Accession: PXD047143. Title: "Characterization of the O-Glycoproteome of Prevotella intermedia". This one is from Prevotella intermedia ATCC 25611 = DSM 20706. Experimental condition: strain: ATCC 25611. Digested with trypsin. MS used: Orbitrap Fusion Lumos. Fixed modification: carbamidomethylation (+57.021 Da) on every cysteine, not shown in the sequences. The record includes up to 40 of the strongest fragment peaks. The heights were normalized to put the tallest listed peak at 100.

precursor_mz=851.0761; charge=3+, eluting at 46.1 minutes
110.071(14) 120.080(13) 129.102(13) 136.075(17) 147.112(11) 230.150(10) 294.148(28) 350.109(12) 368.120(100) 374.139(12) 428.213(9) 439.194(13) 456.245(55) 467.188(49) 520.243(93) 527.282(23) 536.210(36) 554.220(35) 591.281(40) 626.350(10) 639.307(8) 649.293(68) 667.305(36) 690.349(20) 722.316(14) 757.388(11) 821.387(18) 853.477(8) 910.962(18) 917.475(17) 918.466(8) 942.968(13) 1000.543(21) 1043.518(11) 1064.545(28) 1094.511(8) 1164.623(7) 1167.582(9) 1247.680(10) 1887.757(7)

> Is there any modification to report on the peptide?
Yes, as follows: oxidation on M11 and oxidation on M21.

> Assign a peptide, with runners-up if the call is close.
DDHVSIPSDKM[+15.9949]FVFNLVAPEM[+15.9949]K
P(correct): 0.99

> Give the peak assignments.
  110.071 imm H
  120.080 imm F
  129.102 y1-H2O
  147.112 y1
  230.150 y2-CH4SO
  294.148 y2
  350.109 b3-H2O
  368.120 b3
  374.139 int(PEM[+15.9949])
  428.213 int(PSDK)
  439.194 a4
  456.245 y4-CH4SO
  467.188 b4
  520.243 y4
  527.282 y5-CH4SO
  536.210 b5-H2O
  554.220 b5
  591.281 y5
  626.350 y6-CH4SO
  639.307 a6
  649.293 b6-H2O
  667.305 b6
  690.349 y6
  722.316 int(PSDKM[+15.9949]F)
  853.477 y8-CH4SO
  910.962 y16-CH4SO++
  917.475 y8
  942.968 y16++
  1000.543 y9-CH4SO
  1064.545 y9
  1094.511 b10

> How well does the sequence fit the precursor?
The mass error is -2.7 ppm, as the calculated m/z is 851.0784.

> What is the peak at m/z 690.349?
The identity of the m/z 690.349 peak is y6: the last 6 residues (VAPEMK), charge 1+.

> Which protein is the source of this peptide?
Uncharacterized protein (CTM46_00960, A0A2D3LHS0), residues 322 to 343 (shared; other genes: 10).